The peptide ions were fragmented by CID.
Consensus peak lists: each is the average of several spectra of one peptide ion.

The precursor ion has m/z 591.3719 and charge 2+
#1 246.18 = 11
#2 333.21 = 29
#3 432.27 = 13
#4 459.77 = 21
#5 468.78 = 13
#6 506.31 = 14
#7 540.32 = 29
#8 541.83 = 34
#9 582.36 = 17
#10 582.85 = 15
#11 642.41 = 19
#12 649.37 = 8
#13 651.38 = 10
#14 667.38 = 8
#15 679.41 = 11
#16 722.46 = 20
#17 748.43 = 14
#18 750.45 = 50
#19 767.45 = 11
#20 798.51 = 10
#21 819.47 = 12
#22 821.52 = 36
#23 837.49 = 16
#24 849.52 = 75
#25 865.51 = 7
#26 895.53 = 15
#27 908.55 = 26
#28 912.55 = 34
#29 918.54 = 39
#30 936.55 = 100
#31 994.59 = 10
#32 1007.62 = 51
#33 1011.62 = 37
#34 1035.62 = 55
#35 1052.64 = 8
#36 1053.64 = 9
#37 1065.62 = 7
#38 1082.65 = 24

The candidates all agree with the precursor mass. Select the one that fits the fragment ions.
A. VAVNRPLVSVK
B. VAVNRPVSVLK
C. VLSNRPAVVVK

Option A. Match counts for b and y ions: 16 for A, 9 for B and 8 for C.

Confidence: 0.99
Peak identities: y2 = 246.18, y3 = 333.21, y4 = 432.27, y6 = 642.41, y7 = 798.51, y8 = 912.55, y9 = 1011.62, y9^2+ = 506.31, y10 = 1082.65, y10^2+ = 541.83, b5 = 540.32, b7 = 750.45, b8 = 849.52, b9 = 936.55, b9^2+ = 468.78, b10 = 1035.62, y8-17 = 895.53, y9-17 = 994.59, y10-17 = 1065.62, b9-18 = 918.54, b9-18^2+ = 459.77, a7 = 722.46, a8 = 821.52, a9 = 908.55, a10 = 1007.62, p-18^2+ = 582.36, p-17^2+ = 582.85